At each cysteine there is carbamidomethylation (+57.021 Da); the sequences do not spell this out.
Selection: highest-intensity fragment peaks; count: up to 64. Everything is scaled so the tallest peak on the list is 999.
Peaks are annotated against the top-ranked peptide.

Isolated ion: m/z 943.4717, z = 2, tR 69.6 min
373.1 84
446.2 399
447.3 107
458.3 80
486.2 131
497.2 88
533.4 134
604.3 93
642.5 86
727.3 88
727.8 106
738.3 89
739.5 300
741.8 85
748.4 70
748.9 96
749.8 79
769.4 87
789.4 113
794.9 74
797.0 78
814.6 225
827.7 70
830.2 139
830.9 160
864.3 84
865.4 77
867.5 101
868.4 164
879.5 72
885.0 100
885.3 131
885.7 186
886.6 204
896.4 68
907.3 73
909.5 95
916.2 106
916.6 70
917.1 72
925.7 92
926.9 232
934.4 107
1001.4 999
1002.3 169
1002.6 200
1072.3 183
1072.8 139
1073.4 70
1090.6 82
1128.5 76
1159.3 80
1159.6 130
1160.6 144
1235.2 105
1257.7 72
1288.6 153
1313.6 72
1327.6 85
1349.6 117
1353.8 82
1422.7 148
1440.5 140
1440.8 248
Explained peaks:
  446.2 y4
  533.4 y5
  604.3 y6
  789.4 y8
  1001.4 y10
  1072.3 y11
  1159.6 y12
  486.2 b4
  727.3 b6
  814.6 b7
  885.7 b8
  1353.8 b13
  1440.8 b14
  867.5 b8-H2O
  868.4 b8-NH3
  1422.7 b14-H2O
  458.3 a4
  934.4 precursor-H2O++
  447.3 y4 isotope
  1002.3 y10 isotope
Best hit: LIMQLQSAPDGQASPSSR 99%
Elemental formula: C78H132N24O28S
Theoretical neutral mass: 1884.9364 Da
Error: -4.0 ppm
Explained intensity: 45%
Neutral mass: 1884.929 Da
Order not fixed by the main ion series: L1-Q4, L5-Q6, P9-D10, G11-Q12, P15-R18

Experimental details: Taxonomy: Prymnesium parvum. Sample details: strain: 12B1; material: lyophilized cell pellet; extract: tryptic peptides (urea/SDS lysate). Cleavage enzyme: trypsin. Spectra were acquired by CID fragmentation; the instrument was Orbitrap Fusion. The fragment scans are low resolution (about ±0.5 m/z).